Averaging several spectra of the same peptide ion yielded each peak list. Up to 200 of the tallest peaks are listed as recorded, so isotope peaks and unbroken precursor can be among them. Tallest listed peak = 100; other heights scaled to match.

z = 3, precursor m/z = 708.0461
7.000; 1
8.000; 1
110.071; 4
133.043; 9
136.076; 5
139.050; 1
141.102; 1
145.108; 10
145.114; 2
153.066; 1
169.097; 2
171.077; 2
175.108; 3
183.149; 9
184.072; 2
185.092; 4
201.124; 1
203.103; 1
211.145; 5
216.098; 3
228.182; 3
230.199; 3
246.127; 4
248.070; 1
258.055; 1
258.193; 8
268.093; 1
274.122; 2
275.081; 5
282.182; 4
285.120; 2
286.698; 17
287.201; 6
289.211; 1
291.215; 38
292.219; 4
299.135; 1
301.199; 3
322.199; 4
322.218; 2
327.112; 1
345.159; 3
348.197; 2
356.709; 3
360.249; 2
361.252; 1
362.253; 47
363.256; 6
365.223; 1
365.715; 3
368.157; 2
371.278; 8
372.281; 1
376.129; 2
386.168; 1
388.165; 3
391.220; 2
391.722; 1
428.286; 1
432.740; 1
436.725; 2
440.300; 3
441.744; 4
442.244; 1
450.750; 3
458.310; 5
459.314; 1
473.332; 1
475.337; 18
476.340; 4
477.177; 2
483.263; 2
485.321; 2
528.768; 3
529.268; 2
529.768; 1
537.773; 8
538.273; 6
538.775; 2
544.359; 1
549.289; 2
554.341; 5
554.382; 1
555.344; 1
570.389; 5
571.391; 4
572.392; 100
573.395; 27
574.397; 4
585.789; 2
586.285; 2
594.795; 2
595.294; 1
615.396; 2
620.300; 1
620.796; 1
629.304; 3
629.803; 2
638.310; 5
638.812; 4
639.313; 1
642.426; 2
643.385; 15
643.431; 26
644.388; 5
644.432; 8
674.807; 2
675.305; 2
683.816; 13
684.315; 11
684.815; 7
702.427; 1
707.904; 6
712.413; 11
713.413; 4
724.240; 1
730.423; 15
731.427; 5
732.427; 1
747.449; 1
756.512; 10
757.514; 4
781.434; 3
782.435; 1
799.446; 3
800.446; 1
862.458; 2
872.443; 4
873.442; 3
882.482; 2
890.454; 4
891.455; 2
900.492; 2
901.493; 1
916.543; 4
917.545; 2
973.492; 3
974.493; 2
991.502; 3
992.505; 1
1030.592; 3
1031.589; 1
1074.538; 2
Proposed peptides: {"(+144.10)-IISNASC(+57.02)TTNC(+57.02)LAPLAK(+144.10)": "99%"}
Modified residues: an iTRAQ 4-plex tag on the N-terminus, carbamidomethylation on C7, carbamidomethylation on C11 and an iTRAQ 4-plex tag on K17; Elemental formula: C84[13C]6H156N24[15N]2O28S2; Cleavages seen: 15 of 16; Residues the ladder does not order: N4-A5
Peak assignments:
133.04,imm C(cam)
141.10,internal AP-CO
145.11,whole tag
169.10,internal AP
175.11,internal TT-CO
183.15,internal PL-CO
185.09,internal TT-H2O
201.12,internal IS
203.10,internal TT
211.15,internal PL
216.10,internal TN
230.20,a(1)
246.13,internal C(+57.02)L-CO
248.07,internal SC(+57.02)
258.19,b(1)
274.12,internal C(+57.02)L
275.08,internal NC(+57.02)
282.18,internal LAP
286.70,y(4)²⁺
287.20,y(4)²⁺+i
291.22,y(1)
292.22,y(1)+i
322.22,y(5)²⁺
345.16,internal C(+57.02)LA
362.25,y(2)
363.26,y(2)+i
371.28,b(2)
372.28,b(2)+i
376.13,internal TNC(+57.02)
388.17,internal NC(+57.02)L
440.30,b(3)-H2O
458.31,b(3)
459.31,b(3)+i
475.34,y(3)
476.34,y(3)+i
477.18,internal C(+57.02)TTN
554.34,b(4)-H2O
554.38,y(4)-H2O
555.34,b(4)-H2O+i
572.39,y(4)
573.40,y(4)+i
574.40,y(4)+2i
615.40,a(5)
643.39,b(5)
643.43,y(5)
644.39,b(5)+i
644.43,y(5)+i
702.43,a(6)
712.41,b(6)-H2O
713.41,b(6)-H2O+i
730.42,b(6)
731.43,b(6)+i
732.43,b(6)+2i
756.51,y(6)
757.51,y(6)+i
862.46,a(7)
872.44,b(7)-H2O
873.44,b(7)-H2O+i
890.45,b(7)
891.46,b(7)+i
916.54,y(7)
917.55,y(7)+i
973.49,b(8)-H2O
974.49,b(8)-H2O+i
991.50,b(8)
992.51,b(8)+i
1030.59,y(8)
1031.59,y(8)+i
1074.54,b(9)-H2O

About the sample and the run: The origin of the sample is Plasmodium falciparum. Which fragmentation method? HCD.